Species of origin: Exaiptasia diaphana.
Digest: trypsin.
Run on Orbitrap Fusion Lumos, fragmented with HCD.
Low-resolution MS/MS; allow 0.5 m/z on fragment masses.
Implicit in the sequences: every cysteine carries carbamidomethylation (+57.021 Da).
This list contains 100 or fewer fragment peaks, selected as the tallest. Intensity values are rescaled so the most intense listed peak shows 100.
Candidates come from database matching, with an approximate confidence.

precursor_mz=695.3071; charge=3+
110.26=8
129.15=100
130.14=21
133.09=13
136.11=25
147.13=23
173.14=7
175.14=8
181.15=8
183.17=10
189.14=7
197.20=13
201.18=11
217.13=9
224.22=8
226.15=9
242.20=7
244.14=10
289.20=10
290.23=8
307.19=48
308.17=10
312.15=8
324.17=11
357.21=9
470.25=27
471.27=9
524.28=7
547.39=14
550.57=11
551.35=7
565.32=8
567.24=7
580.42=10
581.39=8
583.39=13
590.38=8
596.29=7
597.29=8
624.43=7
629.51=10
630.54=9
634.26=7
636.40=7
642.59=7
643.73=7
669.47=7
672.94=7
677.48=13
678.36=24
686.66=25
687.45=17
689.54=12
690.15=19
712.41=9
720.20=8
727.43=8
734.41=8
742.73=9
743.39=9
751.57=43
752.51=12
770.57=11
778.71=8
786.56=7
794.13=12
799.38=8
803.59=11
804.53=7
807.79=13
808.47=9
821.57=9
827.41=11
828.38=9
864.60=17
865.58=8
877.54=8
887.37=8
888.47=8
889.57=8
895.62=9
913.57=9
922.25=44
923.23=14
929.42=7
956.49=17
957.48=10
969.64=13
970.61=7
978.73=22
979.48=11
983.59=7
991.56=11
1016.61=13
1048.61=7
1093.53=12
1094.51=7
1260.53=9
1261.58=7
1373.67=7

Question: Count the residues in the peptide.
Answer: Peptide length = 17 residues.

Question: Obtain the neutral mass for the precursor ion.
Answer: (m/z − 1.00728) × 3 = 2082.899 Da.

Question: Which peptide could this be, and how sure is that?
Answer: KLDSTTCANHEDEIYCK (firm, 99%)

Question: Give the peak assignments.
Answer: 147.13 is y1 +K; 307.19 is y2 +C; 470.25 is y3 +Y; 583.39 is y4 +I; 712.41 is y5 +E; 827.41 is y6 +D; 956.49 is y7 +E; 1093.53 is y8 +H; 547.39 is y8(2+); 770.57 is y12(2+); 864.60 is y14(2+) +ST; 922.25 is y15(2+) +D; 978.73 is y16(2+) +L; 242.20 is b2 +KL; 357.21 is b3 +D; 877.54 is b8; 991.56 is b9 +N; 629.51 is b11(2+) +HE; 751.57 is b13(2+) +DE; 807.79 is b14(2+) +I; 889.57 is b15(2+) +Y; 129.15 is y1-H2O; 289.20 is y2-H2O; 1260.53 is y10-H2O; 224.22 is b2-H2O; 969.64 is b16(2+) or y16-H2O(2+); 689.54 is p-H2O(3+); 110.26 is H immonium; 136.11 is Y immonium; 471.27 is y3 iso1; 957.48 is y7 iso1; 1094.51 is y8 iso1

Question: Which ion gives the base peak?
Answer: m/z 129.15 = y1-H2O; the last residue (K), charge 1+ after loss of water.

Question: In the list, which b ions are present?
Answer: b2, b3, b8, b9, b11, b13, b14 and b15.

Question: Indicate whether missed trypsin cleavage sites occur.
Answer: 1; cleavage was missed after K1.

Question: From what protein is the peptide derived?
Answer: LIM zinc-binding domain-containing protein (A0A913YTC3), residues 143 to 159.